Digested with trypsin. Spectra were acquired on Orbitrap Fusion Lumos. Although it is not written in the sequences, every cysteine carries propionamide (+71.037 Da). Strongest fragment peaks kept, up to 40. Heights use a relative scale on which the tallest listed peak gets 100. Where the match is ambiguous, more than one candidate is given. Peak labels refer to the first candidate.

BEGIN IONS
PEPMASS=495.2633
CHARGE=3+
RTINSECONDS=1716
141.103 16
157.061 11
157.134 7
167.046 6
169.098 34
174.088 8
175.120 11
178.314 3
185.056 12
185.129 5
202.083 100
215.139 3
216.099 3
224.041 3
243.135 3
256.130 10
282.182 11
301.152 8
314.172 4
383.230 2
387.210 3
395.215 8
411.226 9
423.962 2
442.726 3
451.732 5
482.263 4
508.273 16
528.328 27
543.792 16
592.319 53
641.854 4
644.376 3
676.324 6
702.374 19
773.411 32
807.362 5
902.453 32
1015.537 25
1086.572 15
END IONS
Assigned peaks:
175.12: y1
528.33: y4
702.37: y5
773.41: y6
387.21: y6 2+
902.45: y7
451.73: y7 2+
1015.54: y8
508.27: y8 2+
1086.57: y9
543.79: y9 2+
592.32: y10 2+
395.22: y10 3+
641.85: y11 2+
202.08: b2
301.15: b3
442.73: y7-H2O 2+
185.06: b2-NH3
174.09: a2
141.10: internal PA-CO
157.13: internal AL-CO
169.10: internal PA
185.13: internal AL
215.14: internal LE-CO
243.14: internal LE
282.18: internal PAL
314.17: internal ALE
411.23: internal PALE
482.26: internal PALEA
Match: SNVPALEACPQKR 0.99
Mods: only the fixed ones
Molecular formula: C62H106N20O20S
Calculated monoisotopic mass: 1482.7613 Da
Precursor error: +4.6 ppm
Cleavages seen: 9 of 12
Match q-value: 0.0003
Measured neutral mass: 1482.768 Da